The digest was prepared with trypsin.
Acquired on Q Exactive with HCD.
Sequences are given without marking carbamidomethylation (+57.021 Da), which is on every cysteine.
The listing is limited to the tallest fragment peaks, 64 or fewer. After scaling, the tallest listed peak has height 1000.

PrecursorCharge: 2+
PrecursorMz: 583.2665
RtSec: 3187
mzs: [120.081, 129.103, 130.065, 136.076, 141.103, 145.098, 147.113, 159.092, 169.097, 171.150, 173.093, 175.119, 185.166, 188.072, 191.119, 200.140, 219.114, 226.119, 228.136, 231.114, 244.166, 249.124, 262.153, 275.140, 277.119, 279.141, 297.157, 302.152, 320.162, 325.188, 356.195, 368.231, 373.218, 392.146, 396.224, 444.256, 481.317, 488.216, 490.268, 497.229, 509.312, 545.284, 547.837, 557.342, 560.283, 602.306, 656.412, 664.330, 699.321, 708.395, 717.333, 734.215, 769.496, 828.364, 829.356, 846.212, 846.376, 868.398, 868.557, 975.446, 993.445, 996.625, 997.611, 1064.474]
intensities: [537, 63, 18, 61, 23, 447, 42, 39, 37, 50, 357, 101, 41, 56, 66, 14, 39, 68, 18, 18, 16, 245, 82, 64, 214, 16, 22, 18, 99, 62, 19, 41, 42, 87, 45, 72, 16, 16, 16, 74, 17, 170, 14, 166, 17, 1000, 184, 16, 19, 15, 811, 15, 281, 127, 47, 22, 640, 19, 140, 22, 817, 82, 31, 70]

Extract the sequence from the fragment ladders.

Charge 2+ and m/z 583.2665 put the neutral mass of the precursor at 1164.518 Da.

y series, read from the C-terminus, beginning at water plus a proton (19.018):
y1 175.119: +156.101 = R
y2 262.153: +87.034 = S
y4 545.284: +283.131 = maybe P + W; order not shown
y5 602.306: +57.022 = G
y6 717.333: +115.027 = D
y7 846.376: +129.043 = E
y8 993.445: +147.069 = F
y9 1064.474: +71.029 = A
Subtract the last y ion from the whole peptide (MH+): 101.05 = T

b-ion ladder, read starting at the N-terminus, from a single proton (1.007):
b2 173.093: +172.086 = maybe A + T; order not shown
b3 320.162: +147.069 = F

These steps get as far as TAFEDG(283.131 Da)SR, leaving the gaps open.

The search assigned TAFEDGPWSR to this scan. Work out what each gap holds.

PW accounts for the 283.131 gap (calc. 283.132).
The whole peptide comes to 1164.520 Da, against 1164.518 measured.

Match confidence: confident
Labelled peaks: 602.306 [y5]; 993.445 [y8]; 717.333 [y6]; 846.376 [y7]; 120.081 [F immonium]; 145.098 [a2]; 173.093 [b2]; 249.124 [FE-CO internal]; 277.119 [FE internal]; 545.284 [y4]; 828.364 [y7-H2O]; 175.119 [y1]; 320.162 [b3]; 392.146 [FED internal]; 262.153 [y2]; 497.229 [y8++]; 1064.474 [y9]; 191.119 [AF-CO internal]; 829.356 [y7-NH3]; 219.114 [AF internal]; 159.092 [W immonium]; 699.321 [y6-H2O]; 302.152 [b3-H2O]; 488.216 [y8-H2O++]
Apparently also in the isolation window: APQVLVLAPTR/2 at m/z 582.86, with 169.097 [b2]; 297.157 [b3]; 373.218 [y3]; 396.224 [b4]; 444.256 [y4]; 509.312 [b5]; 557.342 [y5]; 656.412 [y6]; 769.496 [y7]; 996.625 [y9]